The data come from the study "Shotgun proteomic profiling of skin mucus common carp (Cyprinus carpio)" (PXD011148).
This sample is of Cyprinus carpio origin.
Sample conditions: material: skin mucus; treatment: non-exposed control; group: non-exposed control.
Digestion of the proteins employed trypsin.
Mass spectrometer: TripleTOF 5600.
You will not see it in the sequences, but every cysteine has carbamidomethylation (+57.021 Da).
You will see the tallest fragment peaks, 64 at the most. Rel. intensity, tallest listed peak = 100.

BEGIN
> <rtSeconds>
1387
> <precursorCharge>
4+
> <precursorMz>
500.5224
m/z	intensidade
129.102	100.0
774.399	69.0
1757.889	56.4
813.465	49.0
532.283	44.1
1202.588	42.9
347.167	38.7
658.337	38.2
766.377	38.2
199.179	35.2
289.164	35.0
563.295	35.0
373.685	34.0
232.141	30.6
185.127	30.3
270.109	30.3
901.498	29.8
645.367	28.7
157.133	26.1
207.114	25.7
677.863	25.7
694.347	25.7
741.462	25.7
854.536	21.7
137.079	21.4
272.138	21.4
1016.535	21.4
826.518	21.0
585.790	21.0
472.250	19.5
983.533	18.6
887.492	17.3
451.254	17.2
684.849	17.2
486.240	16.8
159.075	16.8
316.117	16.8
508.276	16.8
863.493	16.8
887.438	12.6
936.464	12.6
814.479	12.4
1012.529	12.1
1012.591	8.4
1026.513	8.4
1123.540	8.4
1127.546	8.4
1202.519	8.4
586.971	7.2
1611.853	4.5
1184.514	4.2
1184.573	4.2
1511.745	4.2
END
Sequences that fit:
  KLNKQTQAAEELIQQEK (90%)
PTMs: none | Formula: C85H147N25O30 | Theoretical neutral mass: 1998.0746 Da | Mass error: -7.0 ppm | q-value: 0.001 | From protein: DnaJ homolog subfamily C member 3 (LOC109062680, A0A9Q9YGE3) | Protein's organism: Cyprinus carpio | Neutral mass: 1998.060 Da | Residues the ladder does not order: K1-L2, N3-Q5, T6-A9, E11-L12, Q14-K17
Annotated peaks: 129.102 [y1-H2O], 532.283 [y4], 645.367 [y5], 677.863 [b12 2+], 694.347 [y12 2+], 887.492 [y7], 1016.535 [y8], 1757.889 [y15]